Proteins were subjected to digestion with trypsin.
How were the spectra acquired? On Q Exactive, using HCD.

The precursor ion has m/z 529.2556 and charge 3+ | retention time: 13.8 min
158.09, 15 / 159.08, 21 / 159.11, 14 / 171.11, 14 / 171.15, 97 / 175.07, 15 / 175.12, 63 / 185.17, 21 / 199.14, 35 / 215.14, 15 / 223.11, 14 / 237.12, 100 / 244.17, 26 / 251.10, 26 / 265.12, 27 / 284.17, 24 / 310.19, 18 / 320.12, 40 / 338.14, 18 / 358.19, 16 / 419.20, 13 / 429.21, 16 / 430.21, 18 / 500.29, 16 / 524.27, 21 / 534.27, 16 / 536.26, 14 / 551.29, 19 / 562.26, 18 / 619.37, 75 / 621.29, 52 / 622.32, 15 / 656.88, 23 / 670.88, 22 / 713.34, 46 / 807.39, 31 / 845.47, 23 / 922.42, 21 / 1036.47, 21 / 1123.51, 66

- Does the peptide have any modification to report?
  None.

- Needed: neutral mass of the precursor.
  Taking the proton mass 1.00728 off the m/z and then multiplying by 3 gives 1584.745 Da.

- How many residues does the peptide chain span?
  The peptide has 14 residues.

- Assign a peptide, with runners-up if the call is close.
  1) VVTYSNDSVSSYHK - 0.99

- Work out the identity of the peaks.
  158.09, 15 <?> / 159.08, 21 <?> / 159.11, 14 <?> / 171.11, 14 <?> / 171.15, 97 <a2+> / 175.07, 15 <?> / 175.12, 63 <?> / 185.17, 21 <?> / 199.14, 35 <b2+> / 215.14, 15 <?> / 223.11, 14 <?> / 237.12, 100 <?> / 244.17, 26 <?> / 251.10, 26 <?> / 265.12, 27 <?> / 284.17, 24 <y2+> / 310.19, 18 <?> / 320.12, 40 <internal SSY-H2O> / 338.14, 18 <internal SSY> / 358.19, 16 <?> / 419.20, 13 <?> / 429.21, 16 <?> / 430.21, 18 <y3-NH3+> / 500.29, 16 <?> / 524.27, 21 <?> / 534.27, 16 <y4+> / 536.26, 14 <?> / 551.29, 19 <?> / 562.26, 18 <y10++> / 619.37, 75 <?> / 621.29, 52 <y5+> / 622.32, 15 <?> / 656.88, 23 <?> / 670.88, 22 <?> / 713.34, 46 <?> / 807.39, 31 <y7+> / 845.47, 23 <?> / 922.42, 21 <y8+> / 1036.47, 21 <y9+> / 1123.51, 66 <y10+>

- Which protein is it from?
  Putative small heat shock protein (sHsp, W6E926), residues 204 to 217.

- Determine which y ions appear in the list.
  y2, y4, y5, y7, y8, y9 and y10.

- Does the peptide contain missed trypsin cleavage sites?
  The peptide contains none.